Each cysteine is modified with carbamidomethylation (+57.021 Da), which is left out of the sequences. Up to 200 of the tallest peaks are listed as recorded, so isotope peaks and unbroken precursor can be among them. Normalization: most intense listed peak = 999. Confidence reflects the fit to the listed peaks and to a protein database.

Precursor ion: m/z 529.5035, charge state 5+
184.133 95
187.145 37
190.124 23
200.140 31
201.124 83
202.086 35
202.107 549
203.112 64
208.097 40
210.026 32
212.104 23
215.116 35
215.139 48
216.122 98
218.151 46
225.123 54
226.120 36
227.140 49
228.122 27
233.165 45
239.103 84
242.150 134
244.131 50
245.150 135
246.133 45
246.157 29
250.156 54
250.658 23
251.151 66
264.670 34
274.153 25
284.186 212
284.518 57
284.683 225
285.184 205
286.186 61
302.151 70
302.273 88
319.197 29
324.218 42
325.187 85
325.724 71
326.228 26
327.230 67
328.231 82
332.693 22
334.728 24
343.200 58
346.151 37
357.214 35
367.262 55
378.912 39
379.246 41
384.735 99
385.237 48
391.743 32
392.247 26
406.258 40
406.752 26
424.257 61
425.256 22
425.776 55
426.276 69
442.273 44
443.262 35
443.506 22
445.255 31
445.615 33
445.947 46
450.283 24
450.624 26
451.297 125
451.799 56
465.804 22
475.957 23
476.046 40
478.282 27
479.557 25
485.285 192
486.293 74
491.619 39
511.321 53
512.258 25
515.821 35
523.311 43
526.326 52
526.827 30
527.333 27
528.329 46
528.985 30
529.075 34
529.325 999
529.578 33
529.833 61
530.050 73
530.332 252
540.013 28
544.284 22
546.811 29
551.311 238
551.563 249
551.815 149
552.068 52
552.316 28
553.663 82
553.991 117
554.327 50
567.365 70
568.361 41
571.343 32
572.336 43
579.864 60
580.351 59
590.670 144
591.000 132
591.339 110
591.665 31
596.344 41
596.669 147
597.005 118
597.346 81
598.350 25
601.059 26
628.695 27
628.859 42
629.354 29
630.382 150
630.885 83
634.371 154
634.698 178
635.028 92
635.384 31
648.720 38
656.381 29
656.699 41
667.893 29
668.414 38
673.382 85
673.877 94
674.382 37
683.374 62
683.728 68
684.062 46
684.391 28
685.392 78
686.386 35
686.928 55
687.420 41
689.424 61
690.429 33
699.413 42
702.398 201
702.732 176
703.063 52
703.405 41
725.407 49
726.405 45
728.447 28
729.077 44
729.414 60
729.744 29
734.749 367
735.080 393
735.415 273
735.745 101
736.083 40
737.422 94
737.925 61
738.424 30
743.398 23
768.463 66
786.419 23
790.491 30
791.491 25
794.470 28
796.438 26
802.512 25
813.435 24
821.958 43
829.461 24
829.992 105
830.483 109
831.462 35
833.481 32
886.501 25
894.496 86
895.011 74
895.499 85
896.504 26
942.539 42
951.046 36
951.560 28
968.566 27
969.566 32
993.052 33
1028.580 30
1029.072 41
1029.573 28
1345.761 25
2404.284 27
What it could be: {"LQTVPGFIEGKKWEEIRSLLTAK": 0.99}
Formula: C122H199N31O34 | Calculated mass: 2642.4796 Da | Source protein: Extrinsic protein in photosystem II (Esi_0099_0089, D8LUC2) | Residues: 129-151 | Neutral mass: 2642.481 Da
Ions assigned:
mz,ion
200.140,y2-H2O
201.124,y2-NH3
218.151,y2
225.123,b2-NH3
242.150,b2
264.670,y5-NH3 2+
302.151,int PGF
319.197,y3
325.187,b3-H2O
343.200,b3
424.257,b4-H2O
425.256,b4-H2O 13C
442.273,b4
443.262,int EGKK
451.297,y8 2+
451.799,y8 2+ 13C
515.821,y9 2+
553.663,y14 3+
571.343,y10-H2O 2+
580.351,y10 2+
596.344,b6
596.669,y15 3+
597.005,y15 3+ 13C
634.371,y16 3+
673.382,y11 2+
702.398,y18 3+
702.732,y18 3+ 13C
703.063,y18 3+ 13C2
725.407,b7-H2O
726.405,b7-H2O 13C
734.749,y19 3+
735.080,y19 3+ 13C
735.415,y19 3+ 13C2
735.745,y19 3+ 13C3
737.422,y12 2+
737.925,y12 2+ 13C
738.424,y12 2+ 13C2
743.398,b7
829.992,y14 2+
894.496,y15 2+
942.539,y16-NH3 2+
951.046,y16 2+
1345.761,y11

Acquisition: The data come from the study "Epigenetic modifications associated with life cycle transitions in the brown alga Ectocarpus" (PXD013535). The sample was sourced from Ectocarpus siliculosus. Experimental condition: strain: Ec32; material: histones from isolated nuclei; extract: acid-extracted histones, SDS-PAGE gel band, protease digest. The digest was prepared with trypsin. The instrument was Q Exactive HF-X, and the fragmentation method was HCD.